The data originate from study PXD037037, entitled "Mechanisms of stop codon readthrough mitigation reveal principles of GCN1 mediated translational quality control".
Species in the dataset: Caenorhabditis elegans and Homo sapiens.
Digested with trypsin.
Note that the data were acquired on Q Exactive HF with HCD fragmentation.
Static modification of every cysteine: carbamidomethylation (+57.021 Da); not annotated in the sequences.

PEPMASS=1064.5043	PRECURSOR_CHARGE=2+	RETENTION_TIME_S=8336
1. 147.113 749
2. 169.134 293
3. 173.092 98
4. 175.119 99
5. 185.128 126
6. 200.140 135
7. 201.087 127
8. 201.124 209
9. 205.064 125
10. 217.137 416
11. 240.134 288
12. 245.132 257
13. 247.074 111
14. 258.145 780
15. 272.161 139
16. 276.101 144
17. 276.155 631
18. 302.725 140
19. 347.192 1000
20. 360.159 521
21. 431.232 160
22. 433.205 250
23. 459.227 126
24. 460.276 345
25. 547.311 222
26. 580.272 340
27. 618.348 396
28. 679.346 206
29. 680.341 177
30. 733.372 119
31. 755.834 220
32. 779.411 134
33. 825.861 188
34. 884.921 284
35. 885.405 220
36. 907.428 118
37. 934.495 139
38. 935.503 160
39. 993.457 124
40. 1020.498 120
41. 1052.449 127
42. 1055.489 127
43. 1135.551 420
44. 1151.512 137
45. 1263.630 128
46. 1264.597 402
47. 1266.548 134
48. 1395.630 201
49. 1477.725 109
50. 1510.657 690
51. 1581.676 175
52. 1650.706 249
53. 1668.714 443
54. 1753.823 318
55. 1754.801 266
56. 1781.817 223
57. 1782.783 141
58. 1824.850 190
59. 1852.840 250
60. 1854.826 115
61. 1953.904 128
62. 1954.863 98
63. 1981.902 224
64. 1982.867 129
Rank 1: LMDVYERLDEMDASLAEK
How sure: confident
PTMs: none
Chemical formula: C90H146N22O33S2
Error: +3.6 ppm
Matched intensity: 74%
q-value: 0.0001
Precursor neutral mass: 2126.994 Da
Fragment ions:
m/z 147.113: y1
m/z 173.092: int. AE-CO
m/z 185.128: int. LA
m/z 201.087: int. AE
m/z 201.124: int. SL
m/z 217.137: a2
m/z 245.132: b2
m/z 247.074: int. MD
m/z 258.145: y2-H2O
m/z 272.161: int. ASL
m/z 276.155: y2
m/z 347.192: y3
m/z 360.159: b3
m/z 431.232: a4
m/z 459.227: b4
m/z 460.276: y4
m/z 547.311: y5
m/z 618.348: y6
m/z 680.341: y12-H2O(2+)
m/z 733.372: y7
m/z 755.834: b12(2+)
m/z 825.861: b14-H2O(2+)
m/z 884.921: y15(2+)
m/z 907.428: b7
m/z 993.457: y9
m/z 1055.489: precursor-H2O(2+)
m/z 1135.551: b9
m/z 1264.597: b10
m/z 1395.630: b11
m/z 1510.657: b12
m/z 1581.676: b13
m/z 1650.706: b14-H2O
m/z 1668.714: b14
m/z 1753.823: a15
m/z 1781.817: b15
m/z 1824.850: a16
m/z 1852.840: b16
m/z 1953.904: a17
m/z 1981.902: b17
Further peaks fit a co-eluting peptide: GM[Oxidation]AM[Oxidation]NLDVDNVGVVVFGNDK (2+), giving b2 205.064, b3 276.101, y4 433.205, y5 580.272, y9 934.495